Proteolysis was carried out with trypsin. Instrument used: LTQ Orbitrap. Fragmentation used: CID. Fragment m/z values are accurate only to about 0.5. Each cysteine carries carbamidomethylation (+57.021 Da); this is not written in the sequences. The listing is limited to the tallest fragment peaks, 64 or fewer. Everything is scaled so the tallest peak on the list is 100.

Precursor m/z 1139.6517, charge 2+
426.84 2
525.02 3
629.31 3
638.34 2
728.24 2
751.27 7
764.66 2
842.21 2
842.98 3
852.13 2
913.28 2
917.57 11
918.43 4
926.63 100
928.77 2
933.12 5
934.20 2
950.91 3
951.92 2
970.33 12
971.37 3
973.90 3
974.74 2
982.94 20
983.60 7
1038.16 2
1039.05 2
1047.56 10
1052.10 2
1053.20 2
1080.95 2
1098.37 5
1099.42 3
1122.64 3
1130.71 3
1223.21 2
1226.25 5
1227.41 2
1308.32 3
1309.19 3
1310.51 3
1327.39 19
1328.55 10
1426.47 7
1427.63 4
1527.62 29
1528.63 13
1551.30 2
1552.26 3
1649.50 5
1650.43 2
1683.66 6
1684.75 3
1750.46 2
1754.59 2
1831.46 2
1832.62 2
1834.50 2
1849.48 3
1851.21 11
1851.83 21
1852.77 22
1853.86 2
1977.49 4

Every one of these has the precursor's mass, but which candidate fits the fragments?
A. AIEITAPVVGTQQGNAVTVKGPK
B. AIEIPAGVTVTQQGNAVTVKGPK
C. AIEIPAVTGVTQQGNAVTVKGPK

B
Count the b and y ions that match: 18 for A, 26 for B and 23 for C.

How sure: very high, 99%
Ion assignments:
y19^2+: 926.63
y15: 1527.62
y19 M+1: 1852.77
y19: 1851.83
y20^2+: 982.94
y13: 1327.39
y15 M+1: 1528.63
y10: 970.33
y19-H2O^2+: 917.57
y21^2+: 1047.56
y13 M+1: 1328.55
y14: 1426.47
b8: 751.27
y17: 1683.66
b10-H2O: 933.12
y11: 1098.37
b17: 1649.50
y12: 1226.25
y14 M+1: 1427.63
b13: 1308.32
y6: 629.31
y11 M+1: 1099.42
b13 M+1: 1309.19
y13-NH3: 1310.51
y17 M+1: 1684.75
y10 M+1: 971.37
y17^2+: 842.21
y18: 1754.59
b9: 852.13
y12 M+1: 1227.41
y9: 913.28
b10-H2O M+1: 934.20
b17 M+1: 1650.43
y7: 728.24